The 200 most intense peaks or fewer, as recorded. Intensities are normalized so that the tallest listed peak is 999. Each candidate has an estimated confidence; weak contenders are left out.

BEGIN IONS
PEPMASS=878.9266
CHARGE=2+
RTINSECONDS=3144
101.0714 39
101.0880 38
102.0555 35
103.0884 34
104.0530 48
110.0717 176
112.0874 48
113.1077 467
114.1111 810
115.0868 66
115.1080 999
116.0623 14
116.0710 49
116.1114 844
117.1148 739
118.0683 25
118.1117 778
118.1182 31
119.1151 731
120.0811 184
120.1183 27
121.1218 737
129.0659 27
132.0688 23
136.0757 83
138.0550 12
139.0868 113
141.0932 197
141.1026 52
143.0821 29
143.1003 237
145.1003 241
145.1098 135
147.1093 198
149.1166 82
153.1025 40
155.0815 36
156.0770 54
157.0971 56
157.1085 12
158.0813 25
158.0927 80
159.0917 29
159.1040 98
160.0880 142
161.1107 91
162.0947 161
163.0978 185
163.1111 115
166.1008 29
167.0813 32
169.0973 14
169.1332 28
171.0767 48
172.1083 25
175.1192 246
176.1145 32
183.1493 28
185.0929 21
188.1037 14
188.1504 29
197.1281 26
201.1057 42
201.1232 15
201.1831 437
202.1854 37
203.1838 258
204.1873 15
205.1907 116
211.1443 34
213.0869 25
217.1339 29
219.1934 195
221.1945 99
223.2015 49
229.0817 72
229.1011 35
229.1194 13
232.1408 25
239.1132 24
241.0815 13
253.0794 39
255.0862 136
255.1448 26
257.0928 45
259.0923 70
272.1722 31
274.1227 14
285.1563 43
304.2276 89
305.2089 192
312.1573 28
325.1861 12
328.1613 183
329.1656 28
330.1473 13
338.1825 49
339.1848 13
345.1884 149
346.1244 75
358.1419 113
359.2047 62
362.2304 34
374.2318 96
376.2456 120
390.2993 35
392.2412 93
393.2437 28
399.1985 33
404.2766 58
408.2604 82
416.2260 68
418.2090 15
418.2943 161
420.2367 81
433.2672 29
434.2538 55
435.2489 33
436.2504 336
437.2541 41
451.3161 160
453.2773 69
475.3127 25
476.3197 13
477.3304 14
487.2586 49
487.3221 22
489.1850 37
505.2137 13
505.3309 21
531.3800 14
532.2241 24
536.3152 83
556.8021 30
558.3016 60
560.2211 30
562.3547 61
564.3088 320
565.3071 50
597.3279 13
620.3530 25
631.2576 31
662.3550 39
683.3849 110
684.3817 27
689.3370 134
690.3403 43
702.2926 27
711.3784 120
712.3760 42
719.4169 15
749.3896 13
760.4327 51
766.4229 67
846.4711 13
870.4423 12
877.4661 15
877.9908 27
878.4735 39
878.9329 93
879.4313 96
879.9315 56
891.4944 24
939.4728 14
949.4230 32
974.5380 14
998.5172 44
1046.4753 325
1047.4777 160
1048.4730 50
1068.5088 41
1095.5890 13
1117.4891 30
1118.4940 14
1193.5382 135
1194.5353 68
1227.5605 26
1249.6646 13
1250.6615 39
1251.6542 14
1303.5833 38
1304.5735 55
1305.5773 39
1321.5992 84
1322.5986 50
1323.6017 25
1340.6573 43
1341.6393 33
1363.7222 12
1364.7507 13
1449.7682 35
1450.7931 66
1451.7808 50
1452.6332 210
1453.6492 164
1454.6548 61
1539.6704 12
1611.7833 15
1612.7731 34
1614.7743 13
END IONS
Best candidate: [+304.2054]-MQFPMEMAAAP[+15.9949]GR - 0.99
Modifications: an iTRAQ 8-plex tag on the N-terminus and oxidation on P11 | Molecular formula: C68[13C]7H121N20[15N]O21S3 | Calculated monoisotopic mass: 1755.8413 Da | Precursor mass error: -1.5 ppm | Matched intensity: 54% | Protein: Collagen alpha-1(XVI) chain (COL16A1, Q07092) | Organism: Homo sapiens | Neutral mass: 1755.839 Da | Order not shown by the fragments: none
What each peak is:
* 175.1192 = y1+
* 232.1408 = y2+
* 345.1884 = y3+
* 416.2260 = y4+
* 487.2586 = y5+
* 558.3016 = y6+
* 689.3370 = y7+
* 949.4230 = y9+
* 1046.4753 = y10+
* 1193.5382 = y11+
* 1321.5992 = y12+
* 436.2504 = b1+
* 564.3088 = b2+
* 711.3784 = b3+
* 939.4728 = b5+
* 1068.5088 = b6+
* 1341.6393 = b9+
* 157.1085 = y1-H2O+
* 158.0927 = y1-NH3+
* 328.1613 = y3-NH3+
* 399.1985 = y4-NH3+
* 1303.5833 = y12-H2O+
* 1304.5735 = y12-NH3+
* 408.2604 = a1+
* 536.3152 = a2+
* 683.3849 = a3+
* 274.1227 = MAA internal
* 358.1419 = PME internal
* 489.1850 = PMEM internal
* 505.2137 = FPME internal
* 560.2211 = PMEMA internal
* 631.2576 = PMEMAA internal
* 101.0714 = Q immonium
* 102.0555 = E immonium
* 104.0530 = M immonium
* 112.0874 = R-NH3 immonium
* 113.1077 = reporter ion
* 114.1111 = reporter ion
* 115.1080 = reporter ion
* 116.1114 = reporter ion
* 117.1148 = reporter ion
* 118.1117 = reporter ion
* 118.1182 = reporter ion
* 119.1151 = reporter ion
* 120.1183 = reporter ion
* 121.1218 = reporter ion
* 329.1656 = y3-NH3+ isotope
* 437.2541 = b1+ isotope
* 565.3071 = b2+ isotope
* 690.3403 = y7+ isotope
* 712.3760 = b3+ isotope
* 1047.4777 = y10+ isotope
* 1048.4730 = y10+ 2nd isotope
* 1194.5353 = y11+ isotope
* 1305.5773 = y12-NH3+ isotope
* 1322.5986 = y12+ isotope
* 1323.6017 = y12+ 2nd isotope

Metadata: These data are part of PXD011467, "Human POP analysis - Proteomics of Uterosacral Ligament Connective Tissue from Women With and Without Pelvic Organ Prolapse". Origin (species): Homo sapiens. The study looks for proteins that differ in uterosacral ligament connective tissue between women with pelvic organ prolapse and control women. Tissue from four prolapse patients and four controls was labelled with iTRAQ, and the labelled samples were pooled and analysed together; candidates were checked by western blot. Conditions of this sample: material: uterosacral ligament connective tissue. The proteins had been digested by trypsin. MS instrument: Q Exactive.